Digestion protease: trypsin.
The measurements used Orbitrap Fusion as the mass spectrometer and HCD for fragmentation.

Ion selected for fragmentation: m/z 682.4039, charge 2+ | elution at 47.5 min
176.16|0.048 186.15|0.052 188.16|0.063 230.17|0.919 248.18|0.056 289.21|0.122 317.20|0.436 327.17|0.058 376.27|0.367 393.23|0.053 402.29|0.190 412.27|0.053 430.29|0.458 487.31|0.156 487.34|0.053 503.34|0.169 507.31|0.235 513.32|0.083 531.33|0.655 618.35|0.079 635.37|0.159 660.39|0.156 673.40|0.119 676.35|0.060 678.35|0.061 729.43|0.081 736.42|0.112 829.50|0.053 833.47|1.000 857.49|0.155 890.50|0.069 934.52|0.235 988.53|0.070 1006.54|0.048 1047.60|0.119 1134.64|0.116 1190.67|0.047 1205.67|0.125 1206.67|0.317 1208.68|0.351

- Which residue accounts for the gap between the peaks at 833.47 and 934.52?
  Subtraction gives 101.05, which matches the residue mass of threonine (T) (101.05).

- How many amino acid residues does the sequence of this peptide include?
  A total of 8 residues.

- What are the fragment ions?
  y1 +K[+229.1629] 376.27 | y2 +M 507.31 | y3 +Q 635.37 | y4 +T 736.42 | y5 +P 833.47 | y6 +T 934.52 | y7 +L 1047.60 | b1 +[+229.1629]-S 317.20 | b2 +L 430.29 | b3 +T 531.33 | b5 +PT 729.43 | b6 +Q 857.49 | b7 +M 988.53 | y3-NH3 618.35 | b2-H2O 412.27 | b3-H2O 513.32 | a1 289.21 | a2 402.29 | a3 503.34 | a6 829.50 | precursor-H2O++ 673.40 | int PTQ 327.17 | intact tag 230.17

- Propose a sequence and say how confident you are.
  [+229.1629]-SLTPTQMK[+229.1629], 99%

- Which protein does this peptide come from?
  Muscle-specific protein 300 kDa (Msp300, M9MRD1), residues 8015 to 8022.

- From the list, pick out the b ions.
  b1, b2, b3, b5, b6 and b7.

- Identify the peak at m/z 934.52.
  It is y6 at m/z 934.52: the last 6 residues (TPTQMK), charge 1+.